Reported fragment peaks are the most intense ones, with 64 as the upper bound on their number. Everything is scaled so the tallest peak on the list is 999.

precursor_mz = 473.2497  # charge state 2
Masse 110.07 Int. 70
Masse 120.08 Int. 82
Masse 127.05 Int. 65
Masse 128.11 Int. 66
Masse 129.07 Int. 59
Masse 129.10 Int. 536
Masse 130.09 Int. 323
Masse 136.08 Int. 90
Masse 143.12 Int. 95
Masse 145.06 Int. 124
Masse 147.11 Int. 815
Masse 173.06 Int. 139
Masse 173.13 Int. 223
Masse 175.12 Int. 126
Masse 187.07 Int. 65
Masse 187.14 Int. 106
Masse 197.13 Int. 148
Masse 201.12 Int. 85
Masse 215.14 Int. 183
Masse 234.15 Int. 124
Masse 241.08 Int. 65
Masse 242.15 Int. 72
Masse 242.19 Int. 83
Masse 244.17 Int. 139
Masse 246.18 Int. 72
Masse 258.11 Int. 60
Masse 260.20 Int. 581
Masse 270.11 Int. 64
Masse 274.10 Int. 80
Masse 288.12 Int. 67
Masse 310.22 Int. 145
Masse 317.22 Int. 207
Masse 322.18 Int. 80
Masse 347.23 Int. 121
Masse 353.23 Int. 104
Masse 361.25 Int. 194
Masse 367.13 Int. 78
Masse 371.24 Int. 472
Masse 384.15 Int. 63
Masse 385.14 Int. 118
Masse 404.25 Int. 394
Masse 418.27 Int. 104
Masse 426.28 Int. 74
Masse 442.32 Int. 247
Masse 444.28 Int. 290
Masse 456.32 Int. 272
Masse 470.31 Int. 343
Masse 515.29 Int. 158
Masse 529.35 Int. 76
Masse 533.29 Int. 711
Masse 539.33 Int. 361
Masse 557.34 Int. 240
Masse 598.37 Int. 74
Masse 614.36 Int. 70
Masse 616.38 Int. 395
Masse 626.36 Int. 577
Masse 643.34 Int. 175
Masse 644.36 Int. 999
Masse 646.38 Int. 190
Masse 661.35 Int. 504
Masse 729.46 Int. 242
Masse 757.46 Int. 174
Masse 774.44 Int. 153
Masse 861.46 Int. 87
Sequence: DGPDTLLSK [highly likely]
PTMs: none; Calculated mass: 944.4815 Da; Matched intensity: 18%; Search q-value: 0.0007; From protein: Peptide YY (PYY, P10082); Taxon: Homo sapiens; Residues the ladder does not order: D1-G2, T5-L6
Ion assignments: [(129.10, "y1-H2O"), (130.09, "y1-NH3"), (145.06, "a2"), (147.11, "y1"), (173.06, "b2"), (234.15, "y2"), (270.11, "b3"), (347.23, "y3"), (367.13, "b4-H2O"), (385.14, "b4")]

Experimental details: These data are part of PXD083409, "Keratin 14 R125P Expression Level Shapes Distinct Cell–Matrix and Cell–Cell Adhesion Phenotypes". The biological material was derived from Homo sapiens. Sample conditions: material: integrin adhesion complexes from keratinocytes; time: 72 h culture; extract: DTBP-crosslinked integrin adhesion complex isolation, in-gel trypsin digestion. Protein cleavage by trypsin. Instrument | Q Exactive HF.